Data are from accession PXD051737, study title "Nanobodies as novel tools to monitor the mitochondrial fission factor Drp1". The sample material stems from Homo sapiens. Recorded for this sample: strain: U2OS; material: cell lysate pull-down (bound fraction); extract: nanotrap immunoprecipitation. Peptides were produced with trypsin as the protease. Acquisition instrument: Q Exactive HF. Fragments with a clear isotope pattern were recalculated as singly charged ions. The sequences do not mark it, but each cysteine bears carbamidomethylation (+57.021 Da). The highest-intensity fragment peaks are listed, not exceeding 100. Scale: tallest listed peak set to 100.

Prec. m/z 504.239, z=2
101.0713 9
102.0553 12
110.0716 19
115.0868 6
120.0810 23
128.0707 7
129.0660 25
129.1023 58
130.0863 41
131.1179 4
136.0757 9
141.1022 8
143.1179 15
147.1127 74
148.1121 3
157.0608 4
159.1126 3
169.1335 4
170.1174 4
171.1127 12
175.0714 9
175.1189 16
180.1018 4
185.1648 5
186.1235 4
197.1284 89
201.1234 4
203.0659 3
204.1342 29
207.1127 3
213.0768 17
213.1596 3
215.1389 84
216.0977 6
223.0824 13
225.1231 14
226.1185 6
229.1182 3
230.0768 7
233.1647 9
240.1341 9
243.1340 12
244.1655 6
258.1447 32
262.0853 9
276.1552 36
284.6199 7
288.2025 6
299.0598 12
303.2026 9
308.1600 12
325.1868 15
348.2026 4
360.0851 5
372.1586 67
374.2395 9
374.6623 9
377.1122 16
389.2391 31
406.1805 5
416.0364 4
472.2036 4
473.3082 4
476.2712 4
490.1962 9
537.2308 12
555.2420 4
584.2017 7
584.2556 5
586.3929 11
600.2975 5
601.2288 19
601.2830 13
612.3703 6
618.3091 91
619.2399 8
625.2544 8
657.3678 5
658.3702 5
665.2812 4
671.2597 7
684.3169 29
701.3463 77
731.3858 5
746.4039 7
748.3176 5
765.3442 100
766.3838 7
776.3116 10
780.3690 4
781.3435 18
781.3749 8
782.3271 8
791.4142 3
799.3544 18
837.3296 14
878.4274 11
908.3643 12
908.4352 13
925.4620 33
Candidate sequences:
* EIM(ox)NDLEK (prob. 0.99)
PTMs: oxidation on M3; Formula: C41H70N10O17S; Cleavages seen: 6 of 7; Protein match: DNA mismatch repair protein Msh2 (MSH2, P43246); Precursor neutral mass: 1006.463 Da; Residues whose order the peaks leave open: N4-D5
Annotated peaks:
765.34	y6
618.31	y5
215.14	a2
701.35	y6-CH4SO
147.11	y1
372.16	b3-H2O
129.10	y1-H2O
130.09	y1-NH3
276.16	y2
258.14	y2-H2O
389.24	y3
601.23	b5-H2O
377.11	int M(ox)ND
225.12	b2-H2O
601.28	y5-NH3
102.06	a1
243.13	b2
878.43	y7
262.09	int M(ox)N
374.66	y6-NH3++
490.20	int IM(ox)ND
619.24	b5
230.08	int ND
748.32	y6-NH3
600.30	y5-H2O
201.12	int DL-CO
472.20	int NDLE
555.24	b5-CH4SO
229.12	int DL